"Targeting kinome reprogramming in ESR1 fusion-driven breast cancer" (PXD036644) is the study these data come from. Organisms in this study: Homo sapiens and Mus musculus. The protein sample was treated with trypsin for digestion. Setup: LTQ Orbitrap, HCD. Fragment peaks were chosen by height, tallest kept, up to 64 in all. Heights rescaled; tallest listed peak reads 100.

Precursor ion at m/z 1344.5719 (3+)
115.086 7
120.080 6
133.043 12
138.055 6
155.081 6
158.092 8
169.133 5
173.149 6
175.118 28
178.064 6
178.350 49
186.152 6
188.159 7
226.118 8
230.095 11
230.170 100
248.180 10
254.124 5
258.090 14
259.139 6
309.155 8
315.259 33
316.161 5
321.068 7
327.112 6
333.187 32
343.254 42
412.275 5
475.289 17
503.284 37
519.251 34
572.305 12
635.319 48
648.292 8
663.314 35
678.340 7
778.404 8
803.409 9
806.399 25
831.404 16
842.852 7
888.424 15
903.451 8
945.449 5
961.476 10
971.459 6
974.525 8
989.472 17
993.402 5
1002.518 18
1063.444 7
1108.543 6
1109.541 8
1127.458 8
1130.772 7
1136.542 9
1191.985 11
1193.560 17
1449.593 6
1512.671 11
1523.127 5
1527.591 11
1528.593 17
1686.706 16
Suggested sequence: [+229.1629]-LC[+57.0215]C[+57.0215]PAGTFGPSC[+57.0215]LPC[+57.0215]PGGTERPC[+57.0215]GGYGQC[+57.0215]EGEGTR (90%)
Modifications: a TMT 6/10/11-plex tag on the N-terminus, carbamidomethylation on C2, carbamidomethylation on C3, carbamidomethylation on C12, carbamidomethylation on C15, carbamidomethylation on C23 and carbamidomethylation on C29; Chemical formula: C161[13C]4H256N49[15N]O56S6; Calculated mass: 4030.7150 Da; Bonds covered: 14 of 34; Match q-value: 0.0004; Protein match: Protein disulfide isomerase CRELD1 (CRELD1, Q96HD1); Measured neutral mass: 4030.694 Da; Residues whose order the peaks leave open: P4-A5, P10-R21, P22-Y26, G27-C29, G31-E32, G33-T34
Ion assignments: 120.08 -> immonium F; 133.04 -> immonium C(cam); 155.08 -> internal GP; 158.09 -> y1-NH3; 175.12 -> y1; 226.12 -> internal PAG; 230.10 -> internal C[+57.0215]P-CO; 230.17 -> whole tag; 258.09 -> internal C[+57.0215]P; 259.14 -> y2-NH3; 315.26 -> a1; 316.16 -> y3-NH3; 321.07 -> internal C[+57.0215]C[+57.0215]; 333.19 -> y3; 343.25 -> b1; 475.29 -> a2; 503.28 -> b2; 519.25 -> y5; 635.32 -> a3; 648.29 -> y6; 663.31 -> b3; 803.41 -> a5; 831.40 -> b5; 888.42 -> b6; 961.48 -> a7; 971.46 -> b7-H2O; 989.47 -> b7; 993.40 -> y9; 1108.54 -> a8; 1109.54 -> a8 isotope; 1136.54 -> b8; 1193.56 -> b9; 1527.59 -> y14; 1528.59 -> y14 isotope